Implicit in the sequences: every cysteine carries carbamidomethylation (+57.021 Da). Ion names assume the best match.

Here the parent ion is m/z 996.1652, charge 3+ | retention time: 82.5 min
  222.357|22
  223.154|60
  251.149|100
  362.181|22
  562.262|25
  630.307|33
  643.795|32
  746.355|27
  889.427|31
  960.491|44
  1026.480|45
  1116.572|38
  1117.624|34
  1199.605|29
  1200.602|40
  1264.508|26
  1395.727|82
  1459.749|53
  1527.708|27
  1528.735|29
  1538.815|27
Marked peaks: b2 (251.149), y13-CH4SO (1395.727), a2 (223.154), y13 (1459.749), b8 (1026.480), y8 (960.491), y10 (1116.572), b10++ (643.795), b7 (889.427), y6 (746.355), b13 (1527.708), b9++ (562.262), b3-H2O (362.181)
First choice: HLEFFNTHPYVAAPVM[Oxidation]GVTLALEEER - 90%
Error: +1.4 ppm
Explained intensity: 71%
Cleavages seen: 9 of 25
Protein match: PTS system, mannose-specific IID component (SP_0282, A0A0H2UNG8)
Protein positions: 61-86

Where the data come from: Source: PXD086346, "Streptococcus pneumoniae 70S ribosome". Species of origin: Streptococcus pneumoniae TIGR4. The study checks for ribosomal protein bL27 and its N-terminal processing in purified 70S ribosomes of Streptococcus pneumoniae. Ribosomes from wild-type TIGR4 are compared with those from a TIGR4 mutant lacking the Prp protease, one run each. The protease here was trypsin. Run on Q Exactive HF.